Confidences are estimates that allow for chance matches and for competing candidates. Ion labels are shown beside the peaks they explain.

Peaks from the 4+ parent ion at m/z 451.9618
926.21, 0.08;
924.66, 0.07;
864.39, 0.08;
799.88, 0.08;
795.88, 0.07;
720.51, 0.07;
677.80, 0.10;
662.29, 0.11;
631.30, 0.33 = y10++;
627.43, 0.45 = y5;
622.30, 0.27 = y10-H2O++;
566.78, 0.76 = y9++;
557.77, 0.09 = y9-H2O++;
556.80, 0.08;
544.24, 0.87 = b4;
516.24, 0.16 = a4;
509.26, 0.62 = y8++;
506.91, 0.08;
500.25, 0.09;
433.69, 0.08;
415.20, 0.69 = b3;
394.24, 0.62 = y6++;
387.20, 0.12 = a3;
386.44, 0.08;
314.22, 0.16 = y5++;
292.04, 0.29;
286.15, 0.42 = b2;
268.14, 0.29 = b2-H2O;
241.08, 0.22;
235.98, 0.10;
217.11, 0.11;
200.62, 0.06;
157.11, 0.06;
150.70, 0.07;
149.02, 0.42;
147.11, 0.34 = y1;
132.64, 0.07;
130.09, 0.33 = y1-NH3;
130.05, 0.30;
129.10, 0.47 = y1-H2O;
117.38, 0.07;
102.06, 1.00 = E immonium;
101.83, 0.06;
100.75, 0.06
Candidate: REEEEDDDC(+57.02)PVRKK - almost certain
Mods: carbamidomethylation on C9; Theoretical neutral mass: 1803.8057 Da; Error: +6.8 ppm; Protein match: Coiled-coil domain-containing protein 117 (CCDC117, Q8IWD4); Species: Homo sapiens; Measured neutral mass: 1803.818 Da; Order taken from the database: R1-E2, P10-K13

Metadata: This sample is of Homo sapiens origin. Recorded for this sample: material: colorectal tissue, microdissected cells (FFPE); clinical group: adenoma. Digestion enzyme: trypsin. MS/MS fragmentation: HCD.